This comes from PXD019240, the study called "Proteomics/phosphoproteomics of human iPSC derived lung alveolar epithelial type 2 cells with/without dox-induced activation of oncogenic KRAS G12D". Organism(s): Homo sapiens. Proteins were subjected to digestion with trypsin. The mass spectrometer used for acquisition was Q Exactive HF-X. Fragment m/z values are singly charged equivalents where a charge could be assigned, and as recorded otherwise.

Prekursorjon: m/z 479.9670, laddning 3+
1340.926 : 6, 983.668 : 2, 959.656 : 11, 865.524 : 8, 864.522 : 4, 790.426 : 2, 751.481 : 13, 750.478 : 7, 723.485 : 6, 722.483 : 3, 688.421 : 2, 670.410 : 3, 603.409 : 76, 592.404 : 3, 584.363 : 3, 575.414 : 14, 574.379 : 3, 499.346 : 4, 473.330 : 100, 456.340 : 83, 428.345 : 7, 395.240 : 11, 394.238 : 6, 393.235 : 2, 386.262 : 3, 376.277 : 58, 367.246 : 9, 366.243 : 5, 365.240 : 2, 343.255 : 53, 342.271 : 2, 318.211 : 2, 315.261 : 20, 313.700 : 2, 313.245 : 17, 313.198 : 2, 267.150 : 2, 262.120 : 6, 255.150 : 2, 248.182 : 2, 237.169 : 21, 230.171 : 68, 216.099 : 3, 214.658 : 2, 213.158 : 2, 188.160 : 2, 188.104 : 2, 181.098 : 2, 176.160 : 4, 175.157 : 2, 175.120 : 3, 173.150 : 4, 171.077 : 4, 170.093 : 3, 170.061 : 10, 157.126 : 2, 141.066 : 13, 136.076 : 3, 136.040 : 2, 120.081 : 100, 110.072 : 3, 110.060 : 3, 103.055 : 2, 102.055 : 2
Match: [+229.1629]-ILFFNTPK[+229.1629]
Confidence: 0.99
Also possible: none in contention
PTMs: a TMT 6/10/11-plex tag on the N-terminus and a TMT 6/10/11-plex tag on K8 | Molecular formula: C65[13C]8H114N12[15N]2O15 | Precursor error: -0.4 ppm | Organism: Homo sapiens | Measured neutral mass: 1436.879 Da | Order not fixed by the main ion series: none
What each peak is: 376.28: y1 | 473.33: y2 | 237.17: y2^2 | 574.38: y3 | 688.42: y4 | 343.26: b1 | 456.34: b2 | 603.41: b3 | 750.48: b4 | 864.52: b5 | 670.41: y4-H2O | 315.26: a1 | 428.35: a2 | 575.41: a3 | 722.48: a4 | 188.10: NT-CO internal | 216.10: NT internal | 262.12: FN internal | 120.08: imm. F | 230.17: tag ion